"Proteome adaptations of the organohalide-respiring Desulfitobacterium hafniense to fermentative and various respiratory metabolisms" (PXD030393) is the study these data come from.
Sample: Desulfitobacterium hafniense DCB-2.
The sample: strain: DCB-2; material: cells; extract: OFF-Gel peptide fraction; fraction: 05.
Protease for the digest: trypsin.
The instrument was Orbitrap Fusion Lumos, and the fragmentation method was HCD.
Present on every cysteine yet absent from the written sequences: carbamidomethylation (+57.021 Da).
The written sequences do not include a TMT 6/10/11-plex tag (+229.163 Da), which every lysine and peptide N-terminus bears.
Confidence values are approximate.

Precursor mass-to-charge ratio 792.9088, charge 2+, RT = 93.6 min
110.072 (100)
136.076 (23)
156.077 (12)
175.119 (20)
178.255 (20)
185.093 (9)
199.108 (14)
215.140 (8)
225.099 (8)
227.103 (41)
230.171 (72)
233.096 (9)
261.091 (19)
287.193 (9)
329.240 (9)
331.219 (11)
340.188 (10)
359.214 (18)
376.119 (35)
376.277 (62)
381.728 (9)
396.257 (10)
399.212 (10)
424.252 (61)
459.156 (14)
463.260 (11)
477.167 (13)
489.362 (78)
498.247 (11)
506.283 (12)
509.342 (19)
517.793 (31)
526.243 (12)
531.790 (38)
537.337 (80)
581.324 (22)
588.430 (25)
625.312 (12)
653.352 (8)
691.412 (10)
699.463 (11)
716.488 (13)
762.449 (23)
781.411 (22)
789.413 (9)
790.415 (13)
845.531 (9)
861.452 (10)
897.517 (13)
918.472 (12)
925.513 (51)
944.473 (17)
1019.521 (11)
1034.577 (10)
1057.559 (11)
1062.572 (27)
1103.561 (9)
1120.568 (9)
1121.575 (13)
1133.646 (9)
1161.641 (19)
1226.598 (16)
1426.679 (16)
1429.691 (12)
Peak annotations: y1 at 175.119, y3 at 399.212, y9 at 1226.598, b1 at 359.214, b2 at 506.283, b3 at 653.352, b4 at 781.411, b5 at 944.473, b6 at 1057.559, a1 at 331.219, Imm-H at 110.072, Imm-Y at 136.076, intact tag at 230.171
Interpretation: EFFQYLESHR
Match probability: 0.99
Mods: only the fixed ones | Mass error: +6.0 ppm | Bonds covered: 8 of 9 | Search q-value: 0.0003 | Order taken from the database: S8-H9